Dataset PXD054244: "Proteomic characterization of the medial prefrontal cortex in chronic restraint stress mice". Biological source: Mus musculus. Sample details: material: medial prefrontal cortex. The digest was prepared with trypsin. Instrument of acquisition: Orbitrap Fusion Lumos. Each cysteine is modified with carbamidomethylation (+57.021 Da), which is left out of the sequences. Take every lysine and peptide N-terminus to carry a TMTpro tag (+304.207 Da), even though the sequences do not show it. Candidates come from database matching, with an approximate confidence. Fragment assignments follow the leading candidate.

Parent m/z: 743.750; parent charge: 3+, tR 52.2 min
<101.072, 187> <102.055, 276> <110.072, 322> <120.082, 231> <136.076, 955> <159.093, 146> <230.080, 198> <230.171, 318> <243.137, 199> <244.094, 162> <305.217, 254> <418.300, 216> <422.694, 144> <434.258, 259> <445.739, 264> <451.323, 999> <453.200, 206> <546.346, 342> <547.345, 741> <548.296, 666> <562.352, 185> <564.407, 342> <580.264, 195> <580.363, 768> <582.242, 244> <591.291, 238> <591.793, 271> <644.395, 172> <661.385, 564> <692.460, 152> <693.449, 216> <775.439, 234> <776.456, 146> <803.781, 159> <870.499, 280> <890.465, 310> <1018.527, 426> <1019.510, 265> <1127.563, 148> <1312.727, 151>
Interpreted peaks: 451.323 [y1 +K], 580.363 [y2 +E], 693.449 [y3 +L], 548.296 [b2 +DQ], 661.385 [b3 +L], 775.439 [b4 +N], 890.465 [b5 +D], 1018.527 [b6 +Q], 562.352 [y2-H2O], 230.080 [internal-ND], 243.137 [internal-LE], 244.094 [internal-DQ], 101.072 [Imm-Q], 102.055 [Imm-E], 136.076 [Imm-Y], 305.217 [intact tag]
Possible peptides: {"DQLNDQYLELLEK": "almost certain"}
Modified residues: only the fixed ones; Molecular formula: C87[13C]14H163N19[15N]4O32; Monoisotopic mass: 2228.2186 Da; Matched intensity: 53%; Bond coverage: 8 of 12; From protein: Coiled-coil domain-containing protein 93 (Ccdc93, Q7TQK5); Species: Mus musculus; Observed mass: 2228.228 Da; Residues whose order the peaks leave open: D1-Q2, Y7-L10